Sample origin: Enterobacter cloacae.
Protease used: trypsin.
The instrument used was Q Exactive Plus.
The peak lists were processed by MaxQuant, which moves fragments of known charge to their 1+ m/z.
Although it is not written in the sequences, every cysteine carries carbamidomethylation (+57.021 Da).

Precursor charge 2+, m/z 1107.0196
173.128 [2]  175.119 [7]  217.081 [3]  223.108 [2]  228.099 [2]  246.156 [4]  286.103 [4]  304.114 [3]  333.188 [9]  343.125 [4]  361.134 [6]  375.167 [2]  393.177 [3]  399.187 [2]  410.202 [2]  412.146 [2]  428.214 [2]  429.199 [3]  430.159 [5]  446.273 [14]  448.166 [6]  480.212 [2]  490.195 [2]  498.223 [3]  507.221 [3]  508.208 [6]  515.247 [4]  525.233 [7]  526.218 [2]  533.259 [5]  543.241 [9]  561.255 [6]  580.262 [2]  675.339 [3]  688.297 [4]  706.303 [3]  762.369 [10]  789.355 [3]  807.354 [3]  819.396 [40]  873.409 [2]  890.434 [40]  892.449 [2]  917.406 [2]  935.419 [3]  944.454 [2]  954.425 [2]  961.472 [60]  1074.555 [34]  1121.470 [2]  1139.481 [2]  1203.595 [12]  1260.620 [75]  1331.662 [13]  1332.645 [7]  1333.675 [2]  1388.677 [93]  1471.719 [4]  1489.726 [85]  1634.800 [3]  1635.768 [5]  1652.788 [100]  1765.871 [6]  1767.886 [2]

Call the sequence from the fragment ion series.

From precursor m/z 1107.0196 and charge 2+, the neutral mass comes to 2212.025 Da.

Series: y; read from: C-terminus; start: water plus a proton (19.018):
y1 175.119: +156.101 = R
y2 246.156: +71.037 = A
y3 333.188: +87.032 = S
y4 446.273: +113.085 = L/I
y6 675.339: +229.066 = perhaps D + N (order unknown)
y7 762.369: +87.030 = S
y8 819.396: +57.027 = G
y9 890.434: +71.038 = A
y10 961.472: +71.038 = A
y11 1074.555: +113.083 = L/I
y12 1203.595: +129.040 = E
y13 1260.620: +57.025 = G
y14 1331.662: +71.042 = A
y15 1388.677: +57.015 = G
y16 1489.726: +101.049 = T
y17 1652.788: +163.062 = Y
y18 1765.871: +113.083 = L/I
Remainder from the last y ion to MH+: 447.16 = an unassigned stretch

b series, read from the N-terminus, beginning at a proton (1.007):
b 361.134: +360.127 = an unassigned stretch
b 448.166: +87.032 = S
b 561.255: +113.089 = L/I
b 1139.481: +578.226 = an unassigned stretch

The steps fix [360.127 Da]SLYTGAGELAAGS[229.066 Da]LSAR, where a mass stands for residues that they leave open. L is written for L/I.

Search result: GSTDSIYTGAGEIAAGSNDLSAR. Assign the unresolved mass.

360.127 = GSTD (calculated 360.128)
229.066 = ND (calculated 229.070)
Calculated mass 2212.024 Da; observed 2212.025 Da.

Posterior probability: 99%
Marked peaks: 175.12 is y1+, 246.16 is y2+, 333.19 is y3+, 446.27 is y4+, 675.34 is y6+, 762.37 is y7+, 819.40 is y8+, 890.43 is y9+, 961.47 is y10+, 1074.56 is y11+, 1203.60 is y12+, 1260.62 is y13+, 1331.66 is y14+, 1388.68 is y15+, 1489.73 is y16+, 1652.79 is y17+, 1765.87 is y18+, 361.13 is b4+, 448.17 is b5+, 561.26 is b6+, 1139.48 is b12+, 873.41 is y9-NH3+, 1471.72 is y16-H2O+, 1635.77 is y17-NH3+, 228.10 is b3-H2O+, 343.13 is b4-H2O+, 430.16 is b5-H2O+, 543.24 is b6-H2O+, 706.30 is b7-H2O+, 807.35 is b8-H2O+, 935.42 is b10-H2O+, 1121.47 is b12-H2O+, 533.26 is a6+, 217.08 is int TD, 286.10 is int STD-H2O, 304.11 is int STD, 393.18 is int YTGA